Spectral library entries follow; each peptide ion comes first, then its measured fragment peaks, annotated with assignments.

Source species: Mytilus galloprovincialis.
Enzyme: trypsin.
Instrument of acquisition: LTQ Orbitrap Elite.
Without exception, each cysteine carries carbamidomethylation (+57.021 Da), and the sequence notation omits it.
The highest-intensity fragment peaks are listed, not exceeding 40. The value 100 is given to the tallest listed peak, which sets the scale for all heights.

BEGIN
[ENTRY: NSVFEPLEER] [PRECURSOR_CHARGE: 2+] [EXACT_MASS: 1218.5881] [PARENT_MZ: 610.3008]
mz	Relative intensity	ion
643.340	100	y5
919.450	85	y7
120.081	51	immonium F
202.082	42	b2
175.119	38	y1
174.087	37	a2
304.161	32	y2
184.071	29	b2-H2O
626.312	25	y5-NH3
283.140	22	b3-H2O
772.382	22	y6
340.186	22	EPL internal
211.144	21	PL internal
183.149	20	PL-CO internal
301.150	19	b3
157.061	17
277.118	16	FE internal
265.130	15
158.092	15	y1-NH3
224.103	15
136.076	14
129.066	14
110.071	13
287.136	13	y2-NH3
398.167	13
253.255	12
102.055	12	immonium E
1018.519	12	y8
546.289	12	y4
376.276	11
433.204	11	y3
469.231	11	EPLE internal
754.371	10	y6-H2O
156.077	9
115.050	9
1102.138	9
1145.022	8
266.114	8
583.305	8
986.519	8
END
Match probability: 99%

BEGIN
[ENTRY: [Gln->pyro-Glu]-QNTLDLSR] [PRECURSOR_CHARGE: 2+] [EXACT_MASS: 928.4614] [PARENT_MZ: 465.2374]
mz	Relative intensity	ion
175.119	100	y1
490.262	65	y4
171.113	65
631.360	57
375.235	53	y3
730.429	40
201.123	38
169.134	37
229.119	37
136.076	37
245.125	32	y2-NH3
213.087	30
253.255	29
603.348	28	y5
262.152	26	y2
127.087	26
264.098	26
187.144	24
143.118	23
261.269	21
709.331	21
259.262	21
343.162	21
199.108	20
226.083	20	b2
800.222	20
185.093	20
812.951	19
816.488	19
215.139	19
255.249	19
491.153	19
259.274	17
158.092	17	y1-NH3
181.061	17
419.204	17
813.391	17
564.760	16
656.263	16
648.716	16
END
Match probability: 99%

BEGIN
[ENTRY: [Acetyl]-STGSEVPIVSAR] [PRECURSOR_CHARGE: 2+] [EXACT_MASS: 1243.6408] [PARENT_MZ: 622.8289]
mz	Relative intensity	ion
642.392	100	y6
183.149	32	PI-CO internal
211.144	31	PI internal
175.119	22	y1
270.108	22	b3-H2O
228.098	22	TGS-H2O internal
741.461	22	y7
195.076	20
357.141	19	b4-H2O
213.087	19	b2-H2O
339.130	13
333.188	13	y3
321.120	12
1014.554	11	y10
252.098	10
957.537	10	y9
159.076	10	TG internal
310.213	10	VPI internal
432.257	9	y4
870.506	9	y8
316.163	8	y3-NH3
217.082	8	SE internal
256.093	8
246.109	8	TGS internal
415.231	8	y4-NH3
199.071	7	SE-H2O internal
625.365	7	y6-NH3
375.150	7	b4
329.146	6
397.244	6	PIVS internal
197.129	6	VP internal
110.071	6
288.120	6	b3
486.183	5	b5-H2O
996.552	5	y10-H2O
153.066	5
246.156	5	y2
200.139	5
545.346	5	y5
102.055	5	a1
END
Match probability: 99%

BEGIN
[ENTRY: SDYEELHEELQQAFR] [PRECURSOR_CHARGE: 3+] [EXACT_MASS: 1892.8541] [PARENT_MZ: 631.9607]
mz	Relative intensity	ion
136.076	100	immonium Y
110.071	91	immonium H
272.172	89
175.119	42	y1
157.061	42
1020.510	42	y8
339.202	32
226.119	28
891.471	27	y7
115.050	27
175.072	23	a2
198.125	21
1781.326	19
120.081	19	immonium F
1157.568	19	y9
251.103	19
521.284	18	y4
259.094	18	EE internal
1707.018	17
907.958	16
203.067	16	b2
1785.496	16
239.114	16	HE-CO internal
1804.359	15
1478.777	15
267.109	15	HE internal
101.071	15	immonium Q
1831.890	14
649.342	13	y5
1003.483	13	y8-NH3
1221.755	13
1072.126	12
311.209	12
598.296	12
762.426	12	y6
1098.732	12
166.062	12
1256.994	12
251.150	12	LH internal
131.082	12
END
Match probability: 99%